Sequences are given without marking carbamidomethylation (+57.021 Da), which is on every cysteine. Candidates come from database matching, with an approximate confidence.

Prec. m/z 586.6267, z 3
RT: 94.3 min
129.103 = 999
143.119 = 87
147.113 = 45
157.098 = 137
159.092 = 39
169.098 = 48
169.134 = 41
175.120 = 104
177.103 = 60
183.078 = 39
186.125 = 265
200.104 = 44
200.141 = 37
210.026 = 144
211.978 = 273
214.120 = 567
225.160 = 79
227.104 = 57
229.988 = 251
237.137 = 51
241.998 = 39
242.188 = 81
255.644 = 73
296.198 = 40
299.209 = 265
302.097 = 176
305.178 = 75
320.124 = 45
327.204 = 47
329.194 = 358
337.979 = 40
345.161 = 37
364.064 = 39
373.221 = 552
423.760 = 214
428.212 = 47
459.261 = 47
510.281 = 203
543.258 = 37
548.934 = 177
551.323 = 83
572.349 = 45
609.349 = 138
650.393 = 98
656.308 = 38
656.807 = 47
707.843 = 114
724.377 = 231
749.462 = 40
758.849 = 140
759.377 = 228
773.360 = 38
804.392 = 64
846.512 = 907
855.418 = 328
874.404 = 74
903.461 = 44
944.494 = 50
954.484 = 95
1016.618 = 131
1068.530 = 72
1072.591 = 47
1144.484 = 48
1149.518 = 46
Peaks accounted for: 175.120 y1; 373.221 y3; 510.281 y4; 255.644 y4++; 609.349 y5; 305.178 y5++; 724.377 y6; 855.418 y7; 428.212 y7++; 954.484 y8; 1068.530 y9; 656.807 y11++; 758.849 y13++; 548.934 y14+++; 242.188 b2; 299.209 b3; 804.392 b7; 903.461 b8; 225.160 b2-NH3; 320.124 GFD internal
Interpretation: LKGFDENVMDVHPTR, probability 0.99
Molecular formula: C76H120N22O24S
Share of listed intensity explained: 31%
Backbone bonds with an ion: 12 of 14
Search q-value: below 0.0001
Order not fixed by the main ion series: D5-E6, P13-T14
Further peaks fit a co-eluting peptide: NVMPEWKDPAFDPGR, charge 3, m/z 586.95; its peaks: 214.120 b2; 329.194 y3; 345.161 b3; 759.377 y7; 874.404 y8

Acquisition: The protein sample was treated with trypsin for digestion. MS/MS acquired on Q Exactive.